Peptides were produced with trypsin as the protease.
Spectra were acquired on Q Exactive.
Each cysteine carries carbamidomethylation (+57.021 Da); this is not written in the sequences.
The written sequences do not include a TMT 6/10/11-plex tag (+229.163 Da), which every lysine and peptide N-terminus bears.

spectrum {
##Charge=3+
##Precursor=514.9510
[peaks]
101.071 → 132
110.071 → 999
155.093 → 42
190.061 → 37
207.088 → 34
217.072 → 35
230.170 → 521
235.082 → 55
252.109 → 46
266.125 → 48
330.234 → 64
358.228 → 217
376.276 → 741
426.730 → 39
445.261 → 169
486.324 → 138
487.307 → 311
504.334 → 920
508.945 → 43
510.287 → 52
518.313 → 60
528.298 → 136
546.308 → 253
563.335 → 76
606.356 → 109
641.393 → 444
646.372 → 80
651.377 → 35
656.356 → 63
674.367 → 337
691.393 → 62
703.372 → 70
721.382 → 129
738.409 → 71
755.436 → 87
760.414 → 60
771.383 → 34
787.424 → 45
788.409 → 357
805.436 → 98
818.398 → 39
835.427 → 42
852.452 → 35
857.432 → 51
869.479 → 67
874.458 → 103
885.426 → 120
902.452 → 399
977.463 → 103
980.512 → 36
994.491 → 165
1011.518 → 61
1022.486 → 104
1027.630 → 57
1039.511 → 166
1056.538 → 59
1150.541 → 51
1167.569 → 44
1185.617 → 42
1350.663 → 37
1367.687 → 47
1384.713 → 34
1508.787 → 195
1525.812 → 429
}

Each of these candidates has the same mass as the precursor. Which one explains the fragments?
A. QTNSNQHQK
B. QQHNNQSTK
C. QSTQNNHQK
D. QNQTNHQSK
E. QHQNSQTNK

Choice C (QSTQNNHQK). Tally of matched b and y ions: 8 for A, 4 for B, 14 for C, 4 for D and 4 for E.

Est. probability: 99%
Annotation:
376.276 y1
504.334 y2
641.393 y3
755.436 y4
869.479 y5
1185.617 y8
358.228 b1
445.261 b2
546.308 b3
674.367 b4
788.409 b5
902.452 b6
1039.511 b7
1167.569 b8
486.324 y2-H2O
487.307 y2-NH3
738.409 y4-NH3
852.452 y5-NH3
426.730 y5-NH3^2+
980.512 y6-NH3
528.298 b3-H2O
656.356 b4-H2O
771.383 b5-NH3
885.426 b6-NH3
1022.486 b7-NH3
1150.541 b8-NH3
330.234 a1
518.313 a3
646.372 a4
760.414 a5
874.458 a6
1011.518 a7
508.945 prec-H2O^3+
252.109 int(NH)
266.125 int(HQ)
101.071 imm Q
110.071 imm H
230.170 cleaved tag